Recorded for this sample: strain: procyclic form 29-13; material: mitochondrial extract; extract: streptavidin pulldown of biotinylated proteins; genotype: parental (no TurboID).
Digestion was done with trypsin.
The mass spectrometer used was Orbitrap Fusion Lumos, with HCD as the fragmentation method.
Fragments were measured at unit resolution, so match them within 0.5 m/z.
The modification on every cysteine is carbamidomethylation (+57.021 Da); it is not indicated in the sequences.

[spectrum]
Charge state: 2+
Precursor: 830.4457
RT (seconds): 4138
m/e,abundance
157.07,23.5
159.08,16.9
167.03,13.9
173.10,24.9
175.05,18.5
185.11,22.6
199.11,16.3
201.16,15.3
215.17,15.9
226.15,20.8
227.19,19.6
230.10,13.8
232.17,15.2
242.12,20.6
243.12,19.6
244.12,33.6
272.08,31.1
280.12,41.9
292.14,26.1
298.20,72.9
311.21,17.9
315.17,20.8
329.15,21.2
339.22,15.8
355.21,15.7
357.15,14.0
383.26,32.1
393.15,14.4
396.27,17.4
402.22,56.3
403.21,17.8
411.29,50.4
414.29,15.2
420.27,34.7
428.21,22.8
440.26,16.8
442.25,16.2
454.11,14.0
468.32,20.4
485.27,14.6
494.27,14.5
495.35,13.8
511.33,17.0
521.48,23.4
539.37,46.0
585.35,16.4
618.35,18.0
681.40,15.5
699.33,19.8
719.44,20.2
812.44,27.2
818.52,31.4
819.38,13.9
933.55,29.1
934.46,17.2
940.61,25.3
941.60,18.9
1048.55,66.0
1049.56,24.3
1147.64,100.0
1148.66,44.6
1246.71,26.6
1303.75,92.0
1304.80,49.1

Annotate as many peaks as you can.
157.07 b2; 175.05 y1; 215.17 y2-NH3; 226.15 b3-H2O; 232.17 y2; 244.12 b3; 339.22 b4-H2O; 357.15 b4; 396.27 b5-H2O; 414.29 b5; 440.26 y4-H2O; 485.27 a6; 618.35 y5; 719.44 y6; 818.52 y7; 819.38 y7 isotope; 933.55 y8; 934.46 y8 isotope; 1048.55 y9; 1049.56 y9 isotope; 1147.64 y10; 1148.66 y10 isotope; 1246.71 y11; 1303.75 y12; 1304.80 y12 isotope

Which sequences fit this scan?
1. VGSLGVVDDVTCLLGR (firm, 99%)

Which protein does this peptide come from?
Chaperonin HSP60, mitochondrial (Tb06.4F7.210, Q586A7), residues 310 to 325.